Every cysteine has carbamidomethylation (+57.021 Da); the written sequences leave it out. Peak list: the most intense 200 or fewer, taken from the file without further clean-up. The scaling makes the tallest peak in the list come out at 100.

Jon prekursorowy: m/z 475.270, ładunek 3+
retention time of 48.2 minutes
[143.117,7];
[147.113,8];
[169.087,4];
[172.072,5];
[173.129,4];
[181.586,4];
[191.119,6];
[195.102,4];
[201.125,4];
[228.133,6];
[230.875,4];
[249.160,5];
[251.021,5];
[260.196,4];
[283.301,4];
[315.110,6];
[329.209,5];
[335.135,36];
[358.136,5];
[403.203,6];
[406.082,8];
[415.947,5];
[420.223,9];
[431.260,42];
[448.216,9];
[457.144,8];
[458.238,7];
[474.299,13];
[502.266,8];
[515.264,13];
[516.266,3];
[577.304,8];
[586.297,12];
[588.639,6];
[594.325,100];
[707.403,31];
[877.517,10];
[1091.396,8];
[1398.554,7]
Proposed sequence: ASAFGLGLIYGNIK
Posterior probability: 0.90
Molecular formula: C67H106N16O18
Calculated mass: 1422.7871 Da
Matched intensity: 62%
Bond coverage: 6 of 13
Order taken from the database: A1-L6, G7-L8, G11-N12
Assigned peaks: 147.11 -> y1 | 172.07 -> internal-GN | 228.13 -> internal-NI | 260.20 -> y2 | 335.14 -> internal-YGN | 431.26 -> y4 | 448.22 -> internal-IYGN | 577.30 -> y5-NH3 | 586.30 -> b7-H2O | 594.33 -> y5 | 707.40 -> y6 | 877.52 -> y8

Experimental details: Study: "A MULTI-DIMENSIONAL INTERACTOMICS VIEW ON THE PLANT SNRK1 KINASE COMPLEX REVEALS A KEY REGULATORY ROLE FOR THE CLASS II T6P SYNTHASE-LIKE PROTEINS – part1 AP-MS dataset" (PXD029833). Species of origin: Arabidopsis thaliana. Digestion protease: trypsin.